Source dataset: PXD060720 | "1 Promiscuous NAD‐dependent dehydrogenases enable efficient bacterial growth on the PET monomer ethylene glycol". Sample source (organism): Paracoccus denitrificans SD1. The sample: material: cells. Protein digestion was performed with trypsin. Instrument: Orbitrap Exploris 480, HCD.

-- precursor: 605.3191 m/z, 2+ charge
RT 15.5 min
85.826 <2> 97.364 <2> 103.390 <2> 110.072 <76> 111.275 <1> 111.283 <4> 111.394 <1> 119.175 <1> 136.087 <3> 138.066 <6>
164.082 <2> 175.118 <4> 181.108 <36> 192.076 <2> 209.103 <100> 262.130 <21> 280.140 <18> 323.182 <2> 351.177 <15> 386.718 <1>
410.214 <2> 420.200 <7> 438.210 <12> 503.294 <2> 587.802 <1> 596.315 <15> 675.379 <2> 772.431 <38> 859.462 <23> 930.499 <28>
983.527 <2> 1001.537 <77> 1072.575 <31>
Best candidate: HAAASPATGLASR
Probability: 99%
Competing matches: none close
Molecular formula: C50H84N18O17; Calculated mass: 1208.6262 Da; Error: -2.1 ppm; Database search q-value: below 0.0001; Protein: 2-oxoglutarate dehydrogenase E1 component (Pden_0555, A1AZH3); Position in protein: 959-971; Taxon: Paracoccus denitrificans
Fragment assignments:
85.826 <2> [unknown] 97.364 <2> [unknown] 103.390 <2> [unknown] 110.072 <76> [Imm-H] 111.275 <1> [unknown] 111.283 <4> [unknown] 111.394 <1> [unknown] 119.175 <1> [unknown] 136.087 <3> [unknown] 138.066 <6> [unknown]
164.082 <2> [unknown] 175.118 <4> [y1] 181.108 <36> [a2] 192.076 <2> [unknown] 209.103 <100> [b2] 262.130 <21> [b3-H2O] 280.140 <18> [b3] 323.182 <2> [a4] 351.177 <15> [b4] 386.718 <1> [y8++]
410.214 <2> [a5] 420.200 <7> [b5-H2O] 438.210 <12> [b5] 503.294 <2> [y5] 587.802 <1> [unknown] 596.315 <15> [parent-H2O++] 675.379 <2> [y7] 772.431 <38> [y8] 859.462 <23> [y9] 930.499 <28> [y10]
983.527 <2> [y11-H2O] 1001.537 <77> [y11] 1072.575 <31> [y12]